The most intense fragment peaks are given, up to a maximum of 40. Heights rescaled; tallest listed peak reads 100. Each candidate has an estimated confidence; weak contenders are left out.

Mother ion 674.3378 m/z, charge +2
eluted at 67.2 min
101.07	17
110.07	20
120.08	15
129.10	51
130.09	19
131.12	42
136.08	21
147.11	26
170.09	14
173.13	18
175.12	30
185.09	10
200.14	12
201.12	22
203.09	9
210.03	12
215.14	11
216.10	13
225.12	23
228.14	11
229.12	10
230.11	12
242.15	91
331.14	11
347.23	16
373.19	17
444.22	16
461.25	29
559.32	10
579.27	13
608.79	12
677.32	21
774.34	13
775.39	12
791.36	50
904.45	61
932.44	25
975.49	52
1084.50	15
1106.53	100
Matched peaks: 101.07 -> imm Q | 175.12 -> y1 | 200.14 -> internal-LN-CO | 203.09 -> internal-MA | 216.10 -> internal-NT | 225.12 -> b2-NH3 | 228.14 -> internal-LN | 230.11 -> internal-QT | 242.15 -> b2 | 331.14 -> internal-QMA | 373.19 -> b3 | 461.25 -> y4 | 608.79 -> y11-H2O 2+ | 677.32 -> y6 | 774.34 -> y7-NH3 | 791.36 -> y7 | 904.45 -> y8 | 975.49 -> y9 | 1106.53 -> y10
Call: LQMALNTDQTGR
Assignment confidence: very high
Mods: none
Monoisotopic mass: 1346.6612 Da
Precursor error: -0.1 ppm
Matched intensity: 60%
Backbone bonds with an ion: 7 of 11
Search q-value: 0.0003
Order not fixed by the main ion series: L1-Q2, T7-D8, Q9-G11

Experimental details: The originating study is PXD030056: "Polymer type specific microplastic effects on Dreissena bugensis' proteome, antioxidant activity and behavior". Biological source: Dreissena rostriformis bugensis. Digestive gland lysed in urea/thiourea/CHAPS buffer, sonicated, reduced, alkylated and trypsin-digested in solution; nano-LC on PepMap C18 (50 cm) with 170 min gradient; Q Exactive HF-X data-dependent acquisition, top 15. Conditions of this sample: material: digestive gland. Cleaved with trypsin. Mass spectrometer used: Q Exactive HF-X.